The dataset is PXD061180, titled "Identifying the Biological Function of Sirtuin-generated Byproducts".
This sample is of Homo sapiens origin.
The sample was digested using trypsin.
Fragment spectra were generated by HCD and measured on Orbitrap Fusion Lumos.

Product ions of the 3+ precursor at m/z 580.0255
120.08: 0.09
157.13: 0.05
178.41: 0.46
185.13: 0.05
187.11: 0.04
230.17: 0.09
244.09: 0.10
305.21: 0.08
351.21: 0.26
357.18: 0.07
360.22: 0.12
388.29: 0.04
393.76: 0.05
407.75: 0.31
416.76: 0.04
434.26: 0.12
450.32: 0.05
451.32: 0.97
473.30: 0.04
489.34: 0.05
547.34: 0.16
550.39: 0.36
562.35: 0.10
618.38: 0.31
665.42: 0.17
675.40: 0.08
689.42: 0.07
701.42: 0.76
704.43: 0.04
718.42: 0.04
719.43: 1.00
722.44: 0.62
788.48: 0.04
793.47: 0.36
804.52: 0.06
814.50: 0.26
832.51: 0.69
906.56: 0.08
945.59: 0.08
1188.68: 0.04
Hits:
1) [TMTpro]-EIATILAGDVK[TMTpro] | very strong, 99%
Chemical formula: C66[13C]14H138N14[15N]4O23 | Theoretical neutral mass: 1737.0533 Da | Precursor error: +0.8 ppm | Matched intensity: 76% | Measured neutral mass: 1737.055 Da | Specificity: one end was not made by the enzyme
Explained peaks: internal IA-CO 157.13; internal IA 185.13; internal AGD 244.09; whole tag 305.21; internal LAGD 357.18; b1 434.26; y1 451.32; b2 547.34; y2 550.39; b3 618.38; y3 665.42; b4-H2O 701.42; y4-H2O 704.43; b4 719.43; y4 722.44; y5 793.47; a5 804.52; b5-H2O 814.50; b5 832.51; y6 906.56; b6 945.59; b9 1188.68